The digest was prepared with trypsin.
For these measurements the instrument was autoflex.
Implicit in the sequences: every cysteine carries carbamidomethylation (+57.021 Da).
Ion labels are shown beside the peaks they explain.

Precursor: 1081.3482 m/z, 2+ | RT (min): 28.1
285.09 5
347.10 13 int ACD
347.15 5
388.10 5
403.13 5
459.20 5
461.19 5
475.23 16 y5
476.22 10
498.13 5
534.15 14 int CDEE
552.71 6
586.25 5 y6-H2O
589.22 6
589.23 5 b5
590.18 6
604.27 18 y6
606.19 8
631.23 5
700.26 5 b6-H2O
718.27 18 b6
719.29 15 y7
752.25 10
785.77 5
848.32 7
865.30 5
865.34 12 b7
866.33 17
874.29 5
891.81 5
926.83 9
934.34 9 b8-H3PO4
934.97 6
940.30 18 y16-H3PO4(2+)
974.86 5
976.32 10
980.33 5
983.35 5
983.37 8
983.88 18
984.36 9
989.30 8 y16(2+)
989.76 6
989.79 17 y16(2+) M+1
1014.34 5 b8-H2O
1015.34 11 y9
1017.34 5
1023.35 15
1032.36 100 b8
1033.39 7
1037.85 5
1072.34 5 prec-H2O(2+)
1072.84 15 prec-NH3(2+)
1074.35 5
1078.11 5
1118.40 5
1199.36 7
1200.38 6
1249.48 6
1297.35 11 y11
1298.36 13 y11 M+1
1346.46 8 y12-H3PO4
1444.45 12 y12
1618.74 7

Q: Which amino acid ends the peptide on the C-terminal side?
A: Arginine (R)

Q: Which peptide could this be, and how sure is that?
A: IACDEEFS[Phospho]DS[Phospho]EDEGEGGR, secure

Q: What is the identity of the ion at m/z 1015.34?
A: m/z: 1015.34 | Ion: y9 | Description: the last 9 residues (SEDEGEGGR), charge 1+